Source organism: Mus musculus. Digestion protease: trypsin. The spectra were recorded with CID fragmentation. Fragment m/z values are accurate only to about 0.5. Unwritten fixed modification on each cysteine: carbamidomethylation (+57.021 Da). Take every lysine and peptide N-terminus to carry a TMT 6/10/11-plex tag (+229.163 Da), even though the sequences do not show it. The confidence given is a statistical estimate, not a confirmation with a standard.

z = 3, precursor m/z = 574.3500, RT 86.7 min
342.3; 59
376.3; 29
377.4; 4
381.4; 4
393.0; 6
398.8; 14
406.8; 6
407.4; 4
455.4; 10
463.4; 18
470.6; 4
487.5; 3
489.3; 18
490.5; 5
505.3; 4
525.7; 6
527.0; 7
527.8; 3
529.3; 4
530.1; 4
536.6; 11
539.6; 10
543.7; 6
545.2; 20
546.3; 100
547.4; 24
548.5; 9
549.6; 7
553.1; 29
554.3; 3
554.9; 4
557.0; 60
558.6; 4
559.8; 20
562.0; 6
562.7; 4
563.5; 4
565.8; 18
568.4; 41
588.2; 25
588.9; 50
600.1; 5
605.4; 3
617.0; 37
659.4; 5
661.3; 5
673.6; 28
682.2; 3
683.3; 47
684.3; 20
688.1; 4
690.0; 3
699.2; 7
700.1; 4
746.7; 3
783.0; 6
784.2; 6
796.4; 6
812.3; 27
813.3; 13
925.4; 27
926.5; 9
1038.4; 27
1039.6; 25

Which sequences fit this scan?
1) EGEPGILLHGLK (confidence 99%)

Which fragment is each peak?
546.3 (y3+), 342.3 (y4++), 588.9 (y9++), 683.3 (y4+), 568.4 (precursor-H2O+++), 617.0 (b10++), 376.3 (y1+), 925.4 (b7+), 1038.4 (b8+), 812.3 (b6+), 588.2 (b9++), 547.4 (y3+ isotope), 545.2 (b3+), 684.3 (y4+ isotope), 489.3 (y2+), 463.4 (b7++), 398.8 (y5++), 813.3 (b6+ isotope), 455.4 (y6++), 926.5 (b7+ isotope), 699.2 (b5+), 796.4 (y5+), 406.8 (b6++), 490.5 (y2+ isotope), 377.4 (y1+ isotope), 529.3 (y3-NH3+), 700.1 (b5+ isotope)

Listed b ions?
b3, b5, b6, b7, b8, b9 and b10.

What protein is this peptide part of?
Insulin-like growth factor 1 receptor (Igf1r, Q60751), residues 562 to 573.